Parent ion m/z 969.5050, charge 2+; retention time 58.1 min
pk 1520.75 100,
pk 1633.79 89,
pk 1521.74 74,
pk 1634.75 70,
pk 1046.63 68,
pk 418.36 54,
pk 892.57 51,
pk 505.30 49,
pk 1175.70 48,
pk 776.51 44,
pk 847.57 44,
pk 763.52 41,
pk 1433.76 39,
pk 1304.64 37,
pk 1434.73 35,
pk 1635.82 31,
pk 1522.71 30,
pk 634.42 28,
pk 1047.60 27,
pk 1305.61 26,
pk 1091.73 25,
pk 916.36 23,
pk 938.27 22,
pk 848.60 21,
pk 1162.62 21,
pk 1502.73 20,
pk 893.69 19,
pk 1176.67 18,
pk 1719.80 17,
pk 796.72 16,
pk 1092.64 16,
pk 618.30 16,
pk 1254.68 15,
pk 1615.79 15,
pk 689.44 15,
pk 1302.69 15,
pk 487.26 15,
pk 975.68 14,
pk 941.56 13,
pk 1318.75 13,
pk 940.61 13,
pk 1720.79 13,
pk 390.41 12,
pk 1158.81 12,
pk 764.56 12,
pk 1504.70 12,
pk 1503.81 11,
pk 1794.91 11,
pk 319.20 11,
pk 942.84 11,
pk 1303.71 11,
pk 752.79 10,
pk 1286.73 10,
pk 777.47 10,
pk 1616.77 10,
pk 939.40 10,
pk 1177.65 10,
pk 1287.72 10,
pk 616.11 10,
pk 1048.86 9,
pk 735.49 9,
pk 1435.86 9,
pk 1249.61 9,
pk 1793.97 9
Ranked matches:
#1 (+304.21)-LSEEEAQASAISVGSR, firm
Chemical formula: C73[13C]7H136N23[15N]O31 | Monoisotopic mass: 1937.0009 Da | Precursor mass error: -2.8 ppm
Assigned peaks: 1520.75 -> y15, 1521.74 -> y15 M+1, 1046.63 -> y11, 418.36 -> b1 or y4, 892.57 -> b5, 505.30 -> y5, 1175.70 -> y12, 776.51 -> y8, 847.57 -> y9, 763.52 -> b4, 1433.76 -> y14, 1304.64 -> y13, 1434.73 -> y14 M+1, 634.42 -> b3, 1047.60 -> y11 M+1, 1305.61 -> y13 M+1, 1091.73 -> b7, 848.60 -> y9 M+1, 1162.62 -> b8, 1502.73 -> y15-H2O or b12-H2O, 893.69 -> b5 M+1, 1176.67 -> y12 M+1, 1092.64 -> b7 M+1, 618.30 -> y6, 689.44 -> y7, 1302.69 -> b10-H2O, 487.26 -> y5-H2O or b2-H2O, 975.68 -> y10, 390.41 -> a1, 764.56 -> b4 M+1, 319.20 -> y3, 1286.73 -> y13-H2O, 777.47 -> y8 M+1, 735.49 -> a4, 1249.61 -> b9

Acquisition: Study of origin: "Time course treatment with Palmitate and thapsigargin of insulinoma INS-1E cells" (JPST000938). The material is from Rattus rattus. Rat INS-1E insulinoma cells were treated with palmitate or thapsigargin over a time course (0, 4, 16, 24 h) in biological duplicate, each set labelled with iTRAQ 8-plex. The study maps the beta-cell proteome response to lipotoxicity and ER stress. The sample: material: INS-1E insulinoma cells; strain: INS-1E. The protein sample was treated with trypsin for digestion. Tandem mass spectra were obtained on LTQ Orbitrap Velos by means of CID fragmentation. Low-resolution MS/MS; allow 0.5 m/z on fragment masses.